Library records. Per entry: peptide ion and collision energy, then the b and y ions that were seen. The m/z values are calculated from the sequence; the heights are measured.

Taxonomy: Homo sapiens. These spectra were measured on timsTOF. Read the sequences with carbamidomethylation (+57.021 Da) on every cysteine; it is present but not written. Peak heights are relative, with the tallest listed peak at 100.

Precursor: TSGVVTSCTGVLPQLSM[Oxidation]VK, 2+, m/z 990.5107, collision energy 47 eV
    1435.728/50 <y13>
    1348.696/52 <y12>
    1188.666/31 <y11>
    1162.577/24 <b12>
    1087.618/44 <y10>
    1049.493/52 <b11>
    950.425/46 <b10>
    931.528/61 <y8>
    893.403/37 <b9>
    818.444/100 <y7>
    792.356/63 <b8>
    721.391/51 <y6>
    632.325/44 <b7>
    593.333/57 <y5>
    545.293/69 <b6>
    480.249/34 <y4>
    444.245/49 <b5>
    393.217/44 <y3>
    345.177/50 <b4>

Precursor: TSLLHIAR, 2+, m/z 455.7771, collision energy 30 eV
    809.499/4 <y7>
    722.467/23 <y6>
    665.398/15 <b6>
    609.383/28 <y5>
    496.299/52 <y4>
    359.240/100 <y3>
    246.156/33 <y2>

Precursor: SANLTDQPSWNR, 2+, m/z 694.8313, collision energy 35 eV
    1003.459/62 <y8>
    914.421/46 <b9>
    902.411/40 <y7>
    787.385/57 <y6>
    730.337/42 <b7>
    659.326/100 <y5>
    475.241/56 <y3>
    386.203/45 <b4>
    273.119/37 <b3>

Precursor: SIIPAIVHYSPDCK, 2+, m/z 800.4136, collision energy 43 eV
    1286.620/53 <y11>
    1189.567/80 <y10>
    1178.657/100 <b11>
    906.377/38 <y7>
    769.319/15 <y6>
    606.255/67 <y5>
    519.223/81 <y4>
    314.207/69 <b3>
    307.143/83 <y2>

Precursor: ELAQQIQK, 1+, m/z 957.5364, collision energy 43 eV
    811.431/100 <b7>
    715.410/51 <y6>
    683.372/60 <b6>
    644.373/55 <y5>
    570.288/43 <b5>
    516.314/81 <y4>
    442.230/85 <b4>
    275.171/81 <y2>

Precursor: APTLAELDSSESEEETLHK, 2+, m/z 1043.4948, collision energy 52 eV
    1503.681/52 <y13>
    1275.570/29 <y11>
    1101.506/32 <y9>
    972.463/27 <y8>
    885.431/39 <y7>
    811.420/45 <b8>
    583.309/66 <b6>
    383.229/67 <b4>
    270.145/100 <b3>

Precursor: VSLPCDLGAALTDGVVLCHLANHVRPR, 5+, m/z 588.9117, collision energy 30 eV
    922.489/11 <y16^2>
    913.445/56 <b9>
    871.965/70 <y15^2>
    814.452/30 <y14^2>
    785.941/100 <y13^2>
    736.407/41 <y12^2>
    686.873/46 <y11^2>
    672.302/29 <b6>
    630.331/38 <y10^2>
    550.315/66 <y9^2>
    397.245/26 <b4>

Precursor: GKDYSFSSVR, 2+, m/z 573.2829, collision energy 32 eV
    971.447/4 <b9>
    960.442/65 <y8>
    845.415/100 <y7>
    682.352/82 <y6>
    595.320/88 <y5>
    551.246/15 <b5>
    464.214/26 <b4>
    448.251/46 <y4>
    361.219/16 <y3>
    301.151/57 <b3>

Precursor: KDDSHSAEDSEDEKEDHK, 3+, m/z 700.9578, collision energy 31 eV
    1116.480/62 <y9>
    986.886/8 <y17^2>
    985.386/37 <b9>
    977.880/94 <b17^2>
    929.372/57 <y16^2>
    909.351/21 <b16^2>
    785.379/44 <y6>
    583.247/66 <b5>
    528.241/91 <y4>
    450.707/76 <y7^2>
    446.188/45 <b4>
    435.683/100 <b8^2>